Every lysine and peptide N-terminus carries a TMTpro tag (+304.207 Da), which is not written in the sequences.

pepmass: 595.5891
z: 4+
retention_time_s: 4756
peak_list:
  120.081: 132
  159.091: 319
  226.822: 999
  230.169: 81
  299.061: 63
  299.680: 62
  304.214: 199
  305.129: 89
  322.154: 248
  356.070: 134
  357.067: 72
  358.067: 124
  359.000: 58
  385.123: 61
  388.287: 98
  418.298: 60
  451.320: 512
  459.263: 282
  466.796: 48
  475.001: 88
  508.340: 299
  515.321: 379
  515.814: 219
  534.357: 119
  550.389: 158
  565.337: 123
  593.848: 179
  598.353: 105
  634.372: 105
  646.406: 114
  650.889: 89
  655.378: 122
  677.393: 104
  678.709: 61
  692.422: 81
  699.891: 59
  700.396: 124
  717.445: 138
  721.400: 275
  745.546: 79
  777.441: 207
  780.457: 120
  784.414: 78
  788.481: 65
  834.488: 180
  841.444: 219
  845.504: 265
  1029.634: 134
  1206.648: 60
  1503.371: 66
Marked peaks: [(304.214, "y2 2+"), (466.796, "y5 2+"), (1029.634, "y6"), (515.321, "y6 2+"), (634.372, "y8 2+"), (699.891, "y9 2+"), (721.400, "b4"), (834.488, "b5"), (120.081, "imm. F")]
Match: SLSELFMTHPPLDKR - 0.98
Precursor mass error: -0.2 ppm
Intensity explained: 19%
Bonds covered: 7 of 14
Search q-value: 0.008
Precursor neutral mass: 2378.327 Da

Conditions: Digestion of the proteins employed trypsin. Acquisition instrument: Orbitrap Fusion Lumos.